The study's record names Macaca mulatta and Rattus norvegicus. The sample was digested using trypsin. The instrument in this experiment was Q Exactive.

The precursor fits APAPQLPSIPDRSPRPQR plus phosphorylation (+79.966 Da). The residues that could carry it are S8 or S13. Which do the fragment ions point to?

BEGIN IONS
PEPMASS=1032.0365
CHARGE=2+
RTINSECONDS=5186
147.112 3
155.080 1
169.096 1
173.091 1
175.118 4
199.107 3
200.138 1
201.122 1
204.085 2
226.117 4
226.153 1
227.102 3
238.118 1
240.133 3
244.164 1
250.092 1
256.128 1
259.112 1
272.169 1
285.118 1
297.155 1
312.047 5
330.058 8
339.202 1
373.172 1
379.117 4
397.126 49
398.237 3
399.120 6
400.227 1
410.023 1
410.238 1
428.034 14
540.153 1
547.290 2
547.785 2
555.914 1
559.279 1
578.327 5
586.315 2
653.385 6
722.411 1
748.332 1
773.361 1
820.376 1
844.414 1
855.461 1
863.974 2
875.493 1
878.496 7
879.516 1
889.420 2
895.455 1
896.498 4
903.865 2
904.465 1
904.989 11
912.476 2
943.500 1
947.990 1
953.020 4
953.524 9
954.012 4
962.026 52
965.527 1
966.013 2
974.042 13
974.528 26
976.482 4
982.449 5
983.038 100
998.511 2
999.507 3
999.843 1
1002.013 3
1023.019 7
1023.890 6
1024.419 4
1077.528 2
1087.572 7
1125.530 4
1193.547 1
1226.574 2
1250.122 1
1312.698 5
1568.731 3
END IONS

site: S13 | peptide: APAPQLPSIPDRS(ph)PRPQR. A fit to b9 at 875.493, y7 at 976.482 and b11 at 1087.572 is obtained with S13 and not with S8.

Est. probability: 0.99
Annotated peaks: precursor-H3PO4++ (983.038), y7-H3PO4 (878.496), b11 (1087.572), precursor-H2O++ (1023.019), y5 (653.385), b13-H3PO4 (1312.698), b6 (578.327), y7 (976.482), y1 (175.118), b3 (240.133), y3 (400.227), b9 (875.493), y6 (820.376), internal PQL (339.202), y16++ (947.990), internal APQ (297.155), b2 (169.096), internal APQL (410.238)